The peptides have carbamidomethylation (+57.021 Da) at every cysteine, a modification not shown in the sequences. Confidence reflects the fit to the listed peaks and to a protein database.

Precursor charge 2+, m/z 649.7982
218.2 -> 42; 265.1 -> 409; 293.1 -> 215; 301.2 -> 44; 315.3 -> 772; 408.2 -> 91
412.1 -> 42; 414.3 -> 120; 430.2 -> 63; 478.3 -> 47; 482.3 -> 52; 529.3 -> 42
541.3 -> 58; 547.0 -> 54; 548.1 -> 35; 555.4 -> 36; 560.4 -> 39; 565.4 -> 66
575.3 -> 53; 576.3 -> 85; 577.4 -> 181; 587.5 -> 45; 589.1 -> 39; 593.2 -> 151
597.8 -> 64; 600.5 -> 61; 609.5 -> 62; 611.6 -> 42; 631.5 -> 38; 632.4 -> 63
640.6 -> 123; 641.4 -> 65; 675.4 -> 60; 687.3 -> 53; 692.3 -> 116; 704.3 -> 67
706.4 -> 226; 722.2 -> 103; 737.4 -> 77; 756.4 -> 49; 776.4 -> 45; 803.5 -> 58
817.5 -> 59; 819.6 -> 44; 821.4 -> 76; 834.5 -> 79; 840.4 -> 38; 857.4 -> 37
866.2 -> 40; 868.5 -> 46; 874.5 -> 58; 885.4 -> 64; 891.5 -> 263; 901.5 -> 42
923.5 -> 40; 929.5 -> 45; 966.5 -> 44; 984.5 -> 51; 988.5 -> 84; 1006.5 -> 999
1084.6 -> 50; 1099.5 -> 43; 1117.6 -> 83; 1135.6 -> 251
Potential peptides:
#1 YEDGQEYVPAK, firm, 99%
Monoisotopic mass: 1297.5826 Da | Matched intensity: 71% | Cleavages seen: 9 of 10
Interpreted peaks:
218.2 -> 42 y2; 265.1 -> 409 a2; 293.1 -> 215 b2; 301.2 -> 44 unassigned; 315.3 -> 772 y3; 408.2 -> 91 b3
412.1 -> 42 unassigned; 414.3 -> 120 y4; 430.2 -> 63 unassigned; 478.3 -> 47 unassigned; 482.3 -> 52 unassigned; 529.3 -> 42 unassigned
541.3 -> 58 unassigned; 547.0 -> 54 unassigned; 548.1 -> 35 unassigned; 555.4 -> 36 unassigned; 560.4 -> 39 y5-NH3; 565.4 -> 66 unassigned
575.3 -> 53 b5-H2O; 576.3 -> 85 b5-NH3; 577.4 -> 181 y5; 587.5 -> 45 unassigned; 589.1 -> 39 unassigned; 593.2 -> 151 b5
597.8 -> 64 unassigned; 600.5 -> 61 unassigned; 609.5 -> 62 unassigned; 611.6 -> 42 unassigned; 631.5 -> 38 unassigned; 632.4 -> 63 unassigned
640.6 -> 123 p-H2O^2; 641.4 -> 65 unassigned; 675.4 -> 60 unassigned; 687.3 -> 53 unassigned; 692.3 -> 116 unassigned; 704.3 -> 67 b6-H2O
706.4 -> 226 y6; 722.2 -> 103 b6; 737.4 -> 77 unassigned; 756.4 -> 49 unassigned; 776.4 -> 45 unassigned; 803.5 -> 58 unassigned
817.5 -> 59 y7-NH3; 819.6 -> 44 unassigned; 821.4 -> 76 unassigned; 834.5 -> 79 y7; 840.4 -> 38 unassigned; 857.4 -> 37 a7
866.2 -> 40 unassigned; 868.5 -> 46 unassigned; 874.5 -> 58 y8-NH3; 885.4 -> 64 b7; 891.5 -> 263 y8; 901.5 -> 42 unassigned
923.5 -> 40 unassigned; 929.5 -> 45 unassigned; 966.5 -> 44 b8-H2O; 984.5 -> 51 b8; 988.5 -> 84 y9-H2O; 1006.5 -> 999 y9
1084.6 -> 50 unassigned; 1099.5 -> 43 unassigned; 1117.6 -> 83 y10-H2O; 1135.6 -> 251 y10

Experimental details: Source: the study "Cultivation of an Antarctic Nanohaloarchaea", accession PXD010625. Recorded for this sample: run type: fraction series; organism: Candidatus Nanohaloarchaeum antarcticus with Halorubrum lacusprofundi (enrichment co-culture); material: cells (whole cell protein extract); extract: SDS-PAGE gel slice, in-gel trypsin digest; fraction: gel slice below 52 kDa. The protease used was trypsin. Instrument of acquisition: Orbitrap Fusion Lumos. Low-resolution MS/MS; allow 0.5 m/z on fragment masses.